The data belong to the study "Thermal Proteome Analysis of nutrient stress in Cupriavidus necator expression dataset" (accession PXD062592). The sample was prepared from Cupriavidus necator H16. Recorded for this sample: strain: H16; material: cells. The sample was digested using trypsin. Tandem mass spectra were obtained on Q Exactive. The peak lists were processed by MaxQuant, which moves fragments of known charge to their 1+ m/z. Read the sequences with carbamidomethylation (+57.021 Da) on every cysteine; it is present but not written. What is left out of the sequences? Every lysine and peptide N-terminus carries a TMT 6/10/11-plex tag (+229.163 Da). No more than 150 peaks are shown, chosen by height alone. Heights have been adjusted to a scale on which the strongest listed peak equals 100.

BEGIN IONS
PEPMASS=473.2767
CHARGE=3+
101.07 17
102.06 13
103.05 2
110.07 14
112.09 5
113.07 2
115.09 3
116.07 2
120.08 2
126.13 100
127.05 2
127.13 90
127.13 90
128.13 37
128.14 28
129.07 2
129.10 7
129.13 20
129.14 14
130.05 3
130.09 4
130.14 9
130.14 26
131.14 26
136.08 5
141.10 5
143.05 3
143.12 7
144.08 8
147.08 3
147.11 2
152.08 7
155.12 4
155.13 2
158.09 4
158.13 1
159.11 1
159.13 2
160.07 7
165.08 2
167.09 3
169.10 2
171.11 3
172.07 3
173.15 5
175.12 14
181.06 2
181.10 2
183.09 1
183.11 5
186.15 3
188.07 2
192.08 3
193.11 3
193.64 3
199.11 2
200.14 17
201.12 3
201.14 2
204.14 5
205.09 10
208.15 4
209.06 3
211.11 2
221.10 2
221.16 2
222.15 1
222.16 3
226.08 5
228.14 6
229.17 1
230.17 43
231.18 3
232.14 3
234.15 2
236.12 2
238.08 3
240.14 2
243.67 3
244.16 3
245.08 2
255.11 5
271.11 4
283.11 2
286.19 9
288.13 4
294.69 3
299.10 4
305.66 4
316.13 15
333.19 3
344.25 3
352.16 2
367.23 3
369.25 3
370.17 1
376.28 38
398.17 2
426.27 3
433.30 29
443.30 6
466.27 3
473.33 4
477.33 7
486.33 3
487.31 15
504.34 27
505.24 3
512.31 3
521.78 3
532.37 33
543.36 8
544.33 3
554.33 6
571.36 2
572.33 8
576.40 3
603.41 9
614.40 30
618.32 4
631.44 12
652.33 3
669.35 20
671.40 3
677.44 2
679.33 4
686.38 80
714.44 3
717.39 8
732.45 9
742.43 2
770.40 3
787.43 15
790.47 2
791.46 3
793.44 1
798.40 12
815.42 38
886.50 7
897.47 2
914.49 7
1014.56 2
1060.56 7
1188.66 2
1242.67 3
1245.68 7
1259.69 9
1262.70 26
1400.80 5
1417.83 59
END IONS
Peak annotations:
m/z 376.28: y1
m/z 504.34: y2
m/z 603.41: y3
m/z 732.45: y4
m/z 193.64: b1²⁺
m/z 443.30: b2
m/z 222.15: b2²⁺
m/z 571.36: b3
m/z 686.38: b4
m/z 815.42: b5
m/z 914.49: b6
m/z 521.78: b7²⁺
m/z 486.33: y2-H2O
m/z 487.31: y2-NH3
m/z 244.16: y2-NH3²⁺
m/z 714.44: y4-H2O
m/z 426.27: b2-NH3
m/z 554.33: b3-NH3
m/z 669.35: b4-NH3
m/z 798.40: b5-NH3
m/z 897.47: b6-NH3
m/z 543.36: a3
m/z 787.43: a5
m/z 886.50: a6
m/z 1417.83: precursor
m/z 101.07: imm Q
m/z 102.06: imm E
m/z 112.09: imm R-NH3
m/z 230.17: tag ion
m/z 126.13: reporter
m/z 127.13: reporter
m/z 127.13: reporter
m/z 128.13: reporter
m/z 128.14: reporter
m/z 129.13: reporter
m/z 129.14: reporter
m/z 130.14: reporter
m/z 130.14: reporter
m/z 131.14: reporter
m/z 231.18: tag ion iso1
Candidate peptides:
1. RGQDEVQK, probability 0.99
PTMs: only the fixed ones; Monoisotopic mass: 1416.8091 Da; Precursor error: -0.6 ppm; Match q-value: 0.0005; Organism: Cupriavidus necator; Order not fixed by the main ion series: none